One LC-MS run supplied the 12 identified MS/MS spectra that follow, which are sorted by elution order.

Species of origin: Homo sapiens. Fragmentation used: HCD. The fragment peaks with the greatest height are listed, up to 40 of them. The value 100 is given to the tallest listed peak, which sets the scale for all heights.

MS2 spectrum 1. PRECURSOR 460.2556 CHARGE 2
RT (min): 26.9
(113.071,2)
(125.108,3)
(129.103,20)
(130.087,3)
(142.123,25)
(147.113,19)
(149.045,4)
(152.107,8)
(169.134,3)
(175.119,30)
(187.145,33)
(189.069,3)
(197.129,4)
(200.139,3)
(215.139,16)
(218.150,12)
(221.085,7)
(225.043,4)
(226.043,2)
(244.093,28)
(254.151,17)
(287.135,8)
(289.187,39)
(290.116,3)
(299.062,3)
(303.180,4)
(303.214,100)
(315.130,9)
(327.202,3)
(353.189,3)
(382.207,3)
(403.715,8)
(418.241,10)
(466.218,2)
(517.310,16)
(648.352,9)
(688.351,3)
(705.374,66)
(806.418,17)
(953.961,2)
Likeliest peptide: LTGMVDKR 0.99
Monoisotopic mass: 918.4957 Da
Interpreted peaks:
175.119	y1
187.145	a2
189.069	int GM
197.129	b2-H2O
215.139	b2
254.151	b3-H2O
290.116	int TGM
303.214	y2
353.189	y6++
403.715	y7++
418.241	y3
517.310	y4
648.352	y5
688.351	y6-NH3
705.374	y6
806.418	y7

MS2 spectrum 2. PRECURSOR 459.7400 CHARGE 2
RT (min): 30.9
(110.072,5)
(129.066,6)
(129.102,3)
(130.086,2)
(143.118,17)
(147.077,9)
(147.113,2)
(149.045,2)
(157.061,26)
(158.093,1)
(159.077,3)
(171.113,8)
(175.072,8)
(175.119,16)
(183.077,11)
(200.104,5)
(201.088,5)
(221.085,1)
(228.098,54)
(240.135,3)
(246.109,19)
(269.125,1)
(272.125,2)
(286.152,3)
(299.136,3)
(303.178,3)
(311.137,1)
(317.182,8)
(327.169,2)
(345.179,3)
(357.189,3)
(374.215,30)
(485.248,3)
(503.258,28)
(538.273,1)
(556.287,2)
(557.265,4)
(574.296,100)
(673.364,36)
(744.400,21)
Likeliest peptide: SSAVAEAQR 0.90
Monoisotopic mass: 917.4567 Da
From protein: Eukaryotic peptide chain release factor GTP-binding subunit ERF3B (GSPT2, Q8IYD1)
Protein positions: 33-41
Interpreted peaks:
143.118	int AV-CO
147.077	a2
157.061	b2-H2O
158.093	y1-NH3
159.077	int SA
171.113	int AV
175.072	b2
175.119	y1
183.077	int AE-H2O
200.104	int AQ
201.088	int AE
228.098	b3-H2O
246.109	b3
272.125	int AEA
286.152	y2-NH3
303.178	y2
317.182	a4
327.169	b4-H2O
345.179	b4
357.189	y3-NH3
374.215	y3
485.248	y4-H2O
503.258	y4
556.287	y5-H2O
557.265	y5-NH3
574.296	y5
673.364	y6
744.400	y7

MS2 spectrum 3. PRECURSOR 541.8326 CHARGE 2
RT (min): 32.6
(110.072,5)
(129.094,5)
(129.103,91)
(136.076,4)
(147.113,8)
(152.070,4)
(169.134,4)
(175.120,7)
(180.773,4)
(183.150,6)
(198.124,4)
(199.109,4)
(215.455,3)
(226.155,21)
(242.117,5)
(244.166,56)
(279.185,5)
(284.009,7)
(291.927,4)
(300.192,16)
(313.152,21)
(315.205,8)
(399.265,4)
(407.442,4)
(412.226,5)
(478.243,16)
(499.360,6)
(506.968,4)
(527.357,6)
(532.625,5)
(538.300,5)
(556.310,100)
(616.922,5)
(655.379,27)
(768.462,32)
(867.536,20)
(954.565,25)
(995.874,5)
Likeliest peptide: KSVIVPSGAPK 0.99
Monoisotopic mass: 1081.6495 Da
From protein: Eukaryotic peptide chain release factor GTP-binding subunit ERF3B (GSPT2, Q8IYD1)
Protein positions: 190-200
Interpreted peaks:
129.103	y1-H2O
147.113	y1
198.124	b2-H2O
199.109	b2-NH3
226.155	y2-H2O
244.166	y2
300.192	int SVI
313.152	int PSGA
315.205	b3
499.360	a5
527.357	b5
538.300	y6-H2O
556.310	y6
655.379	y7
768.462	b8
867.536	y9
954.565	y10

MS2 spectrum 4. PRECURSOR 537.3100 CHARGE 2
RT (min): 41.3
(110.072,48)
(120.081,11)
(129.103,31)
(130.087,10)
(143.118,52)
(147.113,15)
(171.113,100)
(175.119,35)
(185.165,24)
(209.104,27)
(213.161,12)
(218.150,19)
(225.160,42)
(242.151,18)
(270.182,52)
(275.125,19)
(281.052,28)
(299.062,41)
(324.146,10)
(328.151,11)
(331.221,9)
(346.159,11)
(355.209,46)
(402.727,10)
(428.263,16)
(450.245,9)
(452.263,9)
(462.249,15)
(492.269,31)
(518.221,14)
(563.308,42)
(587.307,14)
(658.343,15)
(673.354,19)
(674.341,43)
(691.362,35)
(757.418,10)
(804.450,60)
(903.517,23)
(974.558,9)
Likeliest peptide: VAVLQAHHAK 0.90
Monoisotopic mass: 1072.6142 Da
From protein: Polyadenylate-binding protein 4 (PABPC4, Q13310)
Protein positions: 620-629
Interpreted peaks:
110.072	imm(H)
129.103	y1-H2O
130.087	y1-NH3
143.118	a2
147.113	y1
171.113	b2
185.165	int VL-CO
209.104	int AH
213.161	int VL
218.150	y2
242.151	int LQ
270.182	b3
275.125	int HH
355.209	y3
402.727	y7++
450.245	int LQAH
452.263	y8++
492.269	y4
563.308	y5
674.341	y6-NH3
691.362	y6
804.450	y7
903.517	y8
974.558	y9

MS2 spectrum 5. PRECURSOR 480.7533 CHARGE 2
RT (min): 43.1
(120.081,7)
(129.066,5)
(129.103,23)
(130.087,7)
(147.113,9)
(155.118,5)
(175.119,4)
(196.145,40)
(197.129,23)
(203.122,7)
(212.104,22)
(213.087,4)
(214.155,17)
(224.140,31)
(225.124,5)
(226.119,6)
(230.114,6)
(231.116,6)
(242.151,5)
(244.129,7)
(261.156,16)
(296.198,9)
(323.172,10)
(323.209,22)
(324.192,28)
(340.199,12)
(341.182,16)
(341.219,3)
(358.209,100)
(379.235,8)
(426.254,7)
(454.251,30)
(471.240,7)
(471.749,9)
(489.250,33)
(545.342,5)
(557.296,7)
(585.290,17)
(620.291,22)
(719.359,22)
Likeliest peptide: QLVMMPNK 0.99
Monoisotopic mass: 959.4932 Da
Interpreted peaks:
129.103	y1-H2O
130.087	y1-NH3
147.113	y1
203.122	int VM-CO
212.104	int PN
214.155	a2
224.140	b2-H2O
225.124	b2-NH3
231.116	int VM
242.151	b2
244.129	y2-NH3
261.156	y2
323.209	b3-H2O
324.192	b3-NH3
340.199	y3-H2O
341.182	y3-NH3
341.219	b3
358.209	y3
454.251	b4-H2O
471.240	y4-H2O
471.749	prec-H2O++
489.250	y4
585.290	b5-H2O
620.291	y5
719.359	y6

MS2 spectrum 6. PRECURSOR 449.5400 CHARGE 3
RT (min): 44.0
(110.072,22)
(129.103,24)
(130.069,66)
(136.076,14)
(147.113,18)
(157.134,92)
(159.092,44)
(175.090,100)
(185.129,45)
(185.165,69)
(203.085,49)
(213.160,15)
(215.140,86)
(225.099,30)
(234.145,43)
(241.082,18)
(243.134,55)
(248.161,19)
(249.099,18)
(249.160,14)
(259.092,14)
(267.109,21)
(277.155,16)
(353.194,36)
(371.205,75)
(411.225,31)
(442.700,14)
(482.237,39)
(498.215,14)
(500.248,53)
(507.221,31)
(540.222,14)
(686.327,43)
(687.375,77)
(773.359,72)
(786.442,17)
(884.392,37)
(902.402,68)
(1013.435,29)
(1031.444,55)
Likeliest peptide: MALEESWEHSK 0.99
Monoisotopic mass: 1345.5973 Da
From protein: Eukaryotic peptide chain release factor GTP-binding subunit ERF3B (GSPT2, Q8IYD1)
Protein positions: 144-154
Interpreted peaks:
110.072	imm(H)
129.103	y1-H2O
147.113	y1
157.134	int AL-CO
159.092	imm(W)
175.090	a2
185.129	int AL
203.085	b2
215.140	int LE-CO
225.099	int HS
234.145	y2
241.082	int EE-H2O
243.134	int LE
249.099	int EH-H2O
259.092	int EE
267.109	int EH
353.194	y3-H2O
371.205	y3
442.700	y7-H2O++
482.237	y4-H2O
500.248	y4
507.221	y8-H2O++
540.222	int SWEH
686.327	y5
773.359	y6
884.392	y7-H2O
902.402	y7
1013.435	y8-H2O
1031.444	y8

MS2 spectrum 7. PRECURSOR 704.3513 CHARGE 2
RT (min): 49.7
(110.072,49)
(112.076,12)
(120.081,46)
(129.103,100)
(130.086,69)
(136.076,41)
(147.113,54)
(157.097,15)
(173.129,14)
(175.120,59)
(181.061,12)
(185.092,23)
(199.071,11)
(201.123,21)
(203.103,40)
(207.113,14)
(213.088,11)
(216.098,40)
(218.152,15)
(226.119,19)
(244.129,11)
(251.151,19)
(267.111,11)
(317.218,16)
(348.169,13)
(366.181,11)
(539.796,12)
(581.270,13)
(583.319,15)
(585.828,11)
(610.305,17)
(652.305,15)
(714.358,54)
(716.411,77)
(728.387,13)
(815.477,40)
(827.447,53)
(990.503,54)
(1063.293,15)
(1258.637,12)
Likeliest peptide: TTSQYLMHEVAK 0.99
Monoisotopic mass: 1406.6864 Da
From protein: Constitutive coactivator of PPAR-gamma-like protein 1 (FAM120A, Q9NZB2)
Protein positions: 213-224
Interpreted peaks:
110.072	imm(H)
129.103	y1-H2O
130.086	y1-NH3
136.076	imm(Y)
147.113	y1
185.092	b2-H2O
201.123	y2-NH3
203.103	b2
216.098	int SQ
218.152	y2
267.111	int HE
317.218	y3
583.319	y5
714.358	y6
827.447	y7
990.503	y8

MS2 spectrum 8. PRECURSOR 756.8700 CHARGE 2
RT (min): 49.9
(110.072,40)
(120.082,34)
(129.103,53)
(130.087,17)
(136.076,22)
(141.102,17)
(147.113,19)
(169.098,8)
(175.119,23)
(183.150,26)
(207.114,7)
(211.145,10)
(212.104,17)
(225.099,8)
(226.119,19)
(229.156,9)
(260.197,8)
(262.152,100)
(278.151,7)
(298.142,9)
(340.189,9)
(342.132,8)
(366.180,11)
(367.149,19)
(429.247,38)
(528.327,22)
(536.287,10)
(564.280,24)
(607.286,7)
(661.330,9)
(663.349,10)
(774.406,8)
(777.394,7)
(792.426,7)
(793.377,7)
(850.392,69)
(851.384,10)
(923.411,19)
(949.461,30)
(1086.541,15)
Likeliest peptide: PLESHVGWVMDSR 0.99
Monoisotopic mass: 1511.7191 Da
From protein: La-related protein 1 (LARP1, Q6PKG0)
Protein positions: 827-839
Interpreted peaks:
110.072	imm(H)
175.119	y1
183.150	a2
211.145	b2
225.099	int SH
262.152	y2
340.189	b3
536.287	a5
564.280	b5
607.286	y5
663.349	b6
793.377	y6
850.392	y7
949.461	y8

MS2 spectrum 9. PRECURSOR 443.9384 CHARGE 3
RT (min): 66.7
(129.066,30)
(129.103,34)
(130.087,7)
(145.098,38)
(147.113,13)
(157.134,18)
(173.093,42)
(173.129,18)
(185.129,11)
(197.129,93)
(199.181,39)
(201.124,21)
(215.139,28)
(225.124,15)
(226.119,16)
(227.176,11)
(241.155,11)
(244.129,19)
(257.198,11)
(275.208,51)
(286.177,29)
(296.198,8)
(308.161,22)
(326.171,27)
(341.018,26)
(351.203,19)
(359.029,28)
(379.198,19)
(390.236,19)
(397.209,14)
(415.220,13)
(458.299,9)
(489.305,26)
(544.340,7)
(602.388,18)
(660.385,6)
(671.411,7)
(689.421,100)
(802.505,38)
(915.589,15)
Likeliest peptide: EITALISLVDKK 0.99
Monoisotopic mass: 1328.7915 Da
From protein: Eukaryotic peptide chain release factor GTP-binding subunit ERF3B (GSPT2, Q8IYD1)
Protein positions: 553-564
Interpreted peaks:
129.103	y1-H2O
130.087	y1-NH3
145.098	int TA-CO
147.113	y1
157.134	int AL-CO
173.093	int TA
173.129	int IS-CO
185.129	int AL
199.181	int LI-CO
201.124	int IS
215.139	a2
225.124	b2-H2O
227.176	int LI
244.129	int DK
257.198	y2-H2O
275.208	y2
286.177	int ITA
326.171	b3-H2O
390.236	y3
397.209	b4-H2O
415.220	b4
458.299	y8++
489.305	y4
544.340	y10++
602.388	y5
671.411	y6-H2O
689.421	y6
802.505	y7
915.589	y8

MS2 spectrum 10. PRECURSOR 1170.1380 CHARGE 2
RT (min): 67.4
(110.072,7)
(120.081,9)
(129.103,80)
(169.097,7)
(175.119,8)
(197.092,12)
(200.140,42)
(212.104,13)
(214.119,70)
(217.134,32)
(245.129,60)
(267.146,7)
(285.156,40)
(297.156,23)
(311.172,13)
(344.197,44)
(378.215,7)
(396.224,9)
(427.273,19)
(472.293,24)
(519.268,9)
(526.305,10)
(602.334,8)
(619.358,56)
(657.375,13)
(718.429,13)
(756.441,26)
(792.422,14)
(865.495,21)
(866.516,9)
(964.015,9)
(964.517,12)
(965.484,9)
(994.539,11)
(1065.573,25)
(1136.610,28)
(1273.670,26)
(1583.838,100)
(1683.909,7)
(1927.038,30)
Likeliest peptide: VNAKPFVPNVHAAEFVPSFLR 0.99
Monoisotopic mass: 2338.2586 Da
From protein: Eukaryotic peptide chain release factor GTP-binding subunit ERF3B (GSPT2, Q8IYD1)
Protein positions: 54-74
Interpreted peaks:
110.072	imm(H)
120.081	imm(F)
175.119	y1
197.092	b2-NH3
200.140	int AK
212.104	int PN
214.119	b2
217.134	int PF-CO
245.129	int PF
267.146	b3-H2O
285.156	b3
311.172	int VPN
344.197	int PFV
396.224	b4-NH3
472.293	int KPFV
519.268	int PNVHA
602.334	b11++
619.358	y5
657.375	b6
718.429	y6
756.441	b7
792.422	y14++
865.495	y7
964.015	y17++
964.517	y17++ isotope
994.539	y8
1065.573	y9
1136.610	y10
1273.670	y11
1583.838	y14
1927.038	y17

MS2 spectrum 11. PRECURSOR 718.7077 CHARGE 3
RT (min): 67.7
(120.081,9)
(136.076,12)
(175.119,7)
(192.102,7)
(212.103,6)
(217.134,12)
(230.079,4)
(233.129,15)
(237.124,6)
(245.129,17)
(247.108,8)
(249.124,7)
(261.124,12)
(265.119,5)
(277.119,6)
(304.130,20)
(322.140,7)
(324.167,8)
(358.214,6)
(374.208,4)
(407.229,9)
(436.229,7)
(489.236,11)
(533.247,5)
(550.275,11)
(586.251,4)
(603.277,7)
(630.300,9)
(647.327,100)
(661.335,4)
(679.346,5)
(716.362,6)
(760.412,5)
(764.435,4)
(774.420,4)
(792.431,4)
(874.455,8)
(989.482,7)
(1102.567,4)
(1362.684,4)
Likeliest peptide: YTGLPFIPYLDNLPNFNR 0.99
Monoisotopic mass: 2153.0946 Da
From protein: Eukaryotic peptide chain release factor GTP-binding subunit ERF3B (GSPT2, Q8IYD1)
Protein positions: 408-425
Interpreted peaks:
120.081	imm(F)
136.076	imm(Y)
175.119	y1
212.103	int PN
217.134	int PF-CO
230.079	int DN
233.129	int PY-CO
237.124	a2
245.129	int PF
247.108	b2-H2O
261.124	int PY
265.119	b2
304.130	b3-H2O
322.140	b3
324.167	y5++
358.214	int LPF
374.208	int IPY
436.229	y3
489.236	int PYLD
533.247	y4-NH3
550.275	y4
603.277	int PYLDN
630.300	y5-NH3
647.327	y5
661.335	b6-H2O
679.346	b6
716.362	int PYLDNL
760.412	y6
764.435	a7
774.420	b7-H2O
792.431	b7
874.455	y7
989.482	y8
1102.567	y9
1362.684	y11

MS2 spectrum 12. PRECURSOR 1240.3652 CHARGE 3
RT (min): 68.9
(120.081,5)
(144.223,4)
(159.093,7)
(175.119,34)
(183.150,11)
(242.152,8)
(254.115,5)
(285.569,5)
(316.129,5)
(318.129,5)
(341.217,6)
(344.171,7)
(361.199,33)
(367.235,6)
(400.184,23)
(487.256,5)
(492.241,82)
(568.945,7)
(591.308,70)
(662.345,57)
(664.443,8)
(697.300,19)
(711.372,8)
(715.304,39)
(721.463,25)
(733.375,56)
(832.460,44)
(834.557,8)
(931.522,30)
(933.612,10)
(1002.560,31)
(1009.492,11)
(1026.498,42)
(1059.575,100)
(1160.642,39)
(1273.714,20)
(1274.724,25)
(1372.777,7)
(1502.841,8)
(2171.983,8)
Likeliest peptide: WEPSSQPTIPIVGIIAGLVLFGAVITGAVVAAVMWR 0.90
Monoisotopic mass: 3718.0684 Da
Interpreted peaks:
120.081	imm(F)
159.093	imm(W)
175.119	y1
242.152	int IAG
316.129	b2
318.129	int MW
341.217	int AGLV
344.171	y2-NH3
361.199	y2
367.235	int PIVG
400.184	int PSSQ
492.241	y3
591.308	y4
662.345	y5
697.300	b6-H2O
715.304	b6
733.375	y6
832.460	y7
931.522	y8
1002.560	y9
1026.498	b9
1059.575	y10
1160.642	y11
1273.714	y12
1274.724	y12 isotope
1372.777	y13